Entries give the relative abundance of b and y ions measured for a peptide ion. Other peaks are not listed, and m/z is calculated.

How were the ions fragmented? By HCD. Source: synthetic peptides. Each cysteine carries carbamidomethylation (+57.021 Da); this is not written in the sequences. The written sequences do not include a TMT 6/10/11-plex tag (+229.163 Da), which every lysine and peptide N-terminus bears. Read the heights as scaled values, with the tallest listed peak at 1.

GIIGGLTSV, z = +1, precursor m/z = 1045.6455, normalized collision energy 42
205.118:0.020 [y2+]
287.192:1.000 [b1+]
400.276:0.740 [b2+]
513.360:0.170 [b3+]
570.381:0.200 [b4+]
627.403:0.230 [b5+]
740.487:0.040 [b6+]
841.534:0.010 [b7+]

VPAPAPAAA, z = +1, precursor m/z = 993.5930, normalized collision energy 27
329.182:0.240 [y4+]
329.239:0.400 [b1+]
400.219:0.010 [y5+]
426.291:0.040 [b2+]
497.272:0.350 [y6+]
497.328:0.300 [b3+]
568.309:0.030 [y7+]
594.381:0.020 [b4+]
665.362:1.000 [y8+]
833.508:0.080 [b7+]
904.545:0.130 [b8+]

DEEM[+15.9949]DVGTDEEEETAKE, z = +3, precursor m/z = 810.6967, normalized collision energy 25
148.060:0.080 [y1+]
505.318:0.750 [y2+]
576.355:0.500 [y3+]
603.282:0.070 [b3+]
677.403:0.610 [y4+]
750.318:0.140 [b4+]
783.373:0.070 [y12++]
806.446:0.370 [y5+]
865.345:0.320 [b5+]
935.488:0.270 [y6+]
964.413:1.000 [b6+]
1021.435:0.100 [b7+]
1064.531:0.070 [y7+]
1122.482:0.160 [b8+]
1237.509:0.110 [b9+]
1366.552:0.110 [b10+]

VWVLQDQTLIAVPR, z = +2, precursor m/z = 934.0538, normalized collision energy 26
272.172:0.333 [y2+]
329.239:1.000 [b1+]
515.318:0.333 [b2+]
614.386:0.333 [b3+]
727.470:0.333 [b4+]
897.552:0.667 [y8+]
970.556:0.333 [b6+]
1253.721:0.333 [y11+]
1538.869:0.667 [y13+]

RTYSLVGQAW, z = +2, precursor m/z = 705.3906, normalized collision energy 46
205.097:1.000 [y1+]
276.134:0.230 [y2+]
386.271:0.350 [b1+]
425.753:0.330 [b5++]
475.287:0.150 [b6++]
487.319:0.070 [b2+]
503.798:0.160 [b7++]
567.827:0.060 [b8++]
650.382:0.190 [b3+]
737.414:0.770 [b4+]
850.498:0.700 [b5+]
949.567:0.210 [b6+]
1006.588:0.400 [b7+]
1134.647:0.070 [b8+]

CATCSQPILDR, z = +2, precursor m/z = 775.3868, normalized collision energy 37
175.119:1.000 [y1+]
290.146:0.080 [y2+]
390.201:0.360 [b1+]
403.230:0.060 [y3+]
461.238:0.190 [b2+]
516.314:0.010 [y4+]
562.286:0.200 [b3+]
613.367:0.270 [y5+]
722.316:0.220 [b4+]
741.425:0.040 [y6+]
809.348:0.210 [b5+]
828.457:0.090 [y7+]
937.407:0.620 [b6+]
988.488:0.110 [y8+]
1034.460:0.020 [b7+]
1089.536:0.140 [y9+]
1147.544:0.080 [b8+]
1160.573:0.230 [y10+]
1260.628:0.020 [b9+]
1375.655:0.170 [b10+]